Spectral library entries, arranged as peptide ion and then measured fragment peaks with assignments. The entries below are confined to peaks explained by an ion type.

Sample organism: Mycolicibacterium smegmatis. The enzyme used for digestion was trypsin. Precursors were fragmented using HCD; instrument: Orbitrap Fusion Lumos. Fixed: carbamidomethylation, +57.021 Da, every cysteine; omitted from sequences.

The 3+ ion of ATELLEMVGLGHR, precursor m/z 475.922
[145.096:273] [a2+]
[155.081:132] [b2-H2O+]
[173.091:132] [b2+]
[175.119:172] [y1+]
[215.138:261] [internal EL-CO]
[243.133:445] [internal EL]
[270.155:130] [y5++]
[284.122:148] [b3-H2O+]
[369.198:453] [y3+]
[482.281:184] [y4+]
[506.272:181] [y9++]
[539.303:999] [y5+]
[562.812:173] [y10++]
[638.370:442] [y6+]
[769.410:390] [y7+]
[898.452:438] [y8+]
Assignment confidence: 0.99